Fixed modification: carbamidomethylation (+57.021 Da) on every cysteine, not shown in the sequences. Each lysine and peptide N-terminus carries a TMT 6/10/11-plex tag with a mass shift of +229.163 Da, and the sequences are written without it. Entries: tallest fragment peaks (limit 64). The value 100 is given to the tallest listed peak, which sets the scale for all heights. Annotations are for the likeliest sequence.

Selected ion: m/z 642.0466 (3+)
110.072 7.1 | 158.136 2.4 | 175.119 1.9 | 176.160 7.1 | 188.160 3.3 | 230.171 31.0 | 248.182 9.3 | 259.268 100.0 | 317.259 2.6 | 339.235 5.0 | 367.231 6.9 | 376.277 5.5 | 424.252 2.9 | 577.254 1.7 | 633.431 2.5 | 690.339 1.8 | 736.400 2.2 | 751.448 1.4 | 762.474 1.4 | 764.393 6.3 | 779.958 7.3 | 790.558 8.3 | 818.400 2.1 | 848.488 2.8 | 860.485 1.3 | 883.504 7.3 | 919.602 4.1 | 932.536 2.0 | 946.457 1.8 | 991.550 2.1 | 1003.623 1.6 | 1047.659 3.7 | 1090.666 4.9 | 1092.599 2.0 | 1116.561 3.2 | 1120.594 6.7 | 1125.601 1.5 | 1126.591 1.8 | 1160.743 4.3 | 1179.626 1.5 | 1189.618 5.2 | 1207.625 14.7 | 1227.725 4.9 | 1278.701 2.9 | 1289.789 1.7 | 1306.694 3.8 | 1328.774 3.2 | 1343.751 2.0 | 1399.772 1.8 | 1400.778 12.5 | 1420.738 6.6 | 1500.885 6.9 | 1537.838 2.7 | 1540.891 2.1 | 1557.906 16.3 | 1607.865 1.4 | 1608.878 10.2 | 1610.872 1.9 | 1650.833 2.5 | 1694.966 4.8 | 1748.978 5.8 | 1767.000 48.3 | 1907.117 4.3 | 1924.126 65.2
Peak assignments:
y1 +K	376.277
y3 +GK	790.558
y4 +E	919.602
y5 +Q	1047.659
y6 +L	1160.743
y7 +E	1289.789
y9 +PN	1500.885
y10 +G	1557.906
b1 +H	367.231
b2 +G	424.252
b5 +PNE	764.393
y10-NH3	1540.891
b8-H2O	1116.561
a1	339.235
a5	736.400
precursor	1924.126
immonium H	110.072
cleaved tag	230.171
Top hit: HGPNELQEGKK
Confidence: 0.99
Chemical formula: C76[13C]12H145N20[15N]3O24; Calculated mass: 1923.1146 Da; Error: +1.7 ppm; Explained intensity: 36%; Backbone bonds with an ion: 8 of 10; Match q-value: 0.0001; Species: Bacillus subtilis; Measured neutral mass: 1923.118 Da

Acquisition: Sample origin: Bacillus subtilis PY79. Sample conditions: strain: PY79; material: mature spores; extract: high pH reversed-phase peptide fraction; fraction: 4. Enzymatic digestion was performed using trypsin. Note that the instrument was Orbitrap Fusion.